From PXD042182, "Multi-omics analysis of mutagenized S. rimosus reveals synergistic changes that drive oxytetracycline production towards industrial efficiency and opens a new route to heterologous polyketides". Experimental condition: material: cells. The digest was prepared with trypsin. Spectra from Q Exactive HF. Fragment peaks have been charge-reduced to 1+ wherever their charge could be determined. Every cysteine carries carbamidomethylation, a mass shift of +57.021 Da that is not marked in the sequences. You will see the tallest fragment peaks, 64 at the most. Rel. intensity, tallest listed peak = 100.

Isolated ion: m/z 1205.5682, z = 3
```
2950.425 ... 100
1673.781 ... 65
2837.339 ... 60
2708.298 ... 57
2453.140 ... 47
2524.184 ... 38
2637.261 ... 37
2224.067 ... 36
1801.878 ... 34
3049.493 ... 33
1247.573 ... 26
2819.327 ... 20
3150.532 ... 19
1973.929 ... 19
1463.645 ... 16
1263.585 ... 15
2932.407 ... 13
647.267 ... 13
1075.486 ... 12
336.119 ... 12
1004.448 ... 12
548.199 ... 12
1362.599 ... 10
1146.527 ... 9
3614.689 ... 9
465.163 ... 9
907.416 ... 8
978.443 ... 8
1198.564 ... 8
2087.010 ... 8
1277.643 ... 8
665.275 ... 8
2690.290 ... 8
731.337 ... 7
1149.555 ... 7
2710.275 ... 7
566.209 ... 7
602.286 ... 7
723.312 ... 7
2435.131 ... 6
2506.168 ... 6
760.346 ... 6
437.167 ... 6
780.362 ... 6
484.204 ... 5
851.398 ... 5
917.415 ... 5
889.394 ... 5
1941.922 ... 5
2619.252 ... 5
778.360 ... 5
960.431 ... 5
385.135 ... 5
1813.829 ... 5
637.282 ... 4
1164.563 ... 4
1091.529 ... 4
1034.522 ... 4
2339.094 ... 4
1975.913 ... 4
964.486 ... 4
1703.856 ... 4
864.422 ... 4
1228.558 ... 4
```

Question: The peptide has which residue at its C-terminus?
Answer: R, arginine.

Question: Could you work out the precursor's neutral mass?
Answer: The m/z less the proton mass (1.00728), all multiplied by 3, is 3613.683 Da.

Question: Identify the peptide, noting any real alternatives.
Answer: YGDETVLEALAGGDHLGDKPLTDTAASWEYTYR
Conf.: 99%

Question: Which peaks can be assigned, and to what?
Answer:
y27	2950.425
y14	1673.781
y26	2837.339
y25	2708.298
y22	2453.140
y23	2524.184
y24	2637.261
y19	2224.067
y15	1801.878
y28	3049.493
y10	1247.573
y26-H2O	2819.327
y29	3150.532
y17	1973.929
y12	1463.645
y27-H2O	2932.407
b6-H2O	647.267
y8	1075.486
b3	336.119
y7	1004.448
b5-H2O	548.199
y11	1362.599
y9	1146.527
p	3614.689
b4	465.163
b9	978.443
y21++	1198.564
y18	2087.010
b6	665.275
y25-H2O	2690.290
y5	731.337
b5	566.209
y22-H2O	2435.131
y23-H2O	2506.168
b7-H2O	760.346
a4	437.167
y13-NH3++	780.362
y6	917.415
b8-H2O	889.394
b19	1941.922
y24-H2O	2619.252
b7	778.360
b9-H2O	960.431
b18	1813.829
a6	637.282
b10	1091.529
y20	2339.094

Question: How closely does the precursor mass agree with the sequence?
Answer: With a calculated m/z of 1205.5689, the error comes to -0.6 ppm.

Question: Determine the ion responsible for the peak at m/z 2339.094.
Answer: The peak at m/z 2339.094 comes from y20, that is, the last 20 residues (DHLGDKPLTDTAASWEYTYR), charge 1+.

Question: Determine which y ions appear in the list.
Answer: y5, y6, y7, y8, y9, y10, y11, y12, y14, y15, y17, y18, y19, y20, y21, y22, y23, y24, y25, y26, y27, y28 and y29.